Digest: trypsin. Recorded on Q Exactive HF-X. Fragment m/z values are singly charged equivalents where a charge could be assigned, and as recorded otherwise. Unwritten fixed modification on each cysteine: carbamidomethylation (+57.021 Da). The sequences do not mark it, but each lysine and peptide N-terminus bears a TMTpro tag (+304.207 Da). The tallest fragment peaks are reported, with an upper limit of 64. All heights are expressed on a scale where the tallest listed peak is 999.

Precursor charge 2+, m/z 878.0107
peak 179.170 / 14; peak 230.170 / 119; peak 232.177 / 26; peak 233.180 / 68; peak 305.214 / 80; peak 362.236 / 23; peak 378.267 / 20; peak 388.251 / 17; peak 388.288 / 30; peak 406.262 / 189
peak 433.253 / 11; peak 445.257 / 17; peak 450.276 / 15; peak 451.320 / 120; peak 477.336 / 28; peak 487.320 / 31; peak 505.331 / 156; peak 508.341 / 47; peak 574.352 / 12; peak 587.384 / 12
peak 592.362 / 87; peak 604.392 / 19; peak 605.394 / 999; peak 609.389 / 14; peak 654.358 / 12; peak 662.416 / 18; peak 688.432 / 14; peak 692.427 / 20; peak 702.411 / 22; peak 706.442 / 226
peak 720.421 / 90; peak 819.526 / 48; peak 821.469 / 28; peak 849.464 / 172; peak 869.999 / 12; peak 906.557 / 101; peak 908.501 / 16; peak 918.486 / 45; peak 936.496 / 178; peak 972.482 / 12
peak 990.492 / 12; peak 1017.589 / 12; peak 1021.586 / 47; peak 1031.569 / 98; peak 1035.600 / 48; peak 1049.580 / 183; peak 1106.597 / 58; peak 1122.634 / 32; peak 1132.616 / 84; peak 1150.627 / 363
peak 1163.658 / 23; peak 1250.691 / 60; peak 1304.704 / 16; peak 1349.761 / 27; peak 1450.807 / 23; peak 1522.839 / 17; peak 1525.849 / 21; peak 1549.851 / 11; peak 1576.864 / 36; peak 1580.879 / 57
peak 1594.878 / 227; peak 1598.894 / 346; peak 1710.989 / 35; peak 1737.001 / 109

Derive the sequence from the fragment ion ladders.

The 2+ precursor ion, m/z 878.0107, has neutral mass 1754.007 Da.

Here is the y series, read from the C-terminus and starting from water plus a proton (19.018):
y1 451.320: +432.302 = K(+304.21)
y2 508.341: +57.021 = G
y3 605.394: +97.053 = P
y4 706.442: +101.048 = T
y5 819.526: +113.084 = L/I
y6 906.557: +87.031 = S
y7 1035.600: +129.043 = E
y8 1163.658: +128.058 = Q
y9 1250.691: +87.033 = S
y10 1349.761: +99.070 = V
Interval from the last y ion to the full peptide (MH+): 405.25 = T with the terminal +304.21

From a start of one proton (1.007), the b ions read from the N-terminal end:
b1 406.262: +405.255 = T with the terminal +304.21
b2 505.331: +99.069 = V
b3 592.362: +87.031 = S
b4 720.421: +128.059 = Q
b5 849.464: +129.043 = E
b6 936.496: +87.032 = S
b7 1049.580: +113.084 = L/I
b8 1150.627: +101.047 = T
b10 1304.704: +154.077 = a gap consistent with G + P
From the last b ion to the whole peptide (MH+, less water): 432.30 = K(+304.21)

Sequence matched: TVSQESLTPGK (theoretical mass 1754.007 Da). The steps do not tell L from I, so the letters chosen there are not shown by the ladders.

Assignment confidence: 99%
Fragment annotation: 305.214 whole tag, 378.267 a1, 406.262 b1, 451.320 y1, 477.336 a2, 487.320 b2-H2O, 505.331 b2, 508.341 y2, 574.352 b3-H2O, 587.384 y3-H2O, 592.362 b3, 605.394 y3, 688.432 y4-H2O, 692.427 a4, 702.411 b4-H2O, 706.442 y4, 720.421 b4, 819.526 y5, 821.469 a5, 849.464 b5, 906.557 y6, 908.501 a6, 918.486 b6-H2O, 936.496 b6, 1017.589 y7-H2O, 1021.586 a7, 1031.569 b7-H2O, 1035.600 y7, 1049.580 b7, 1122.634 a8, 1132.616 b8-H2O, 1150.627 b8, 1163.658 y8, 1250.691 y9, 1304.704 b10, 1349.761 y10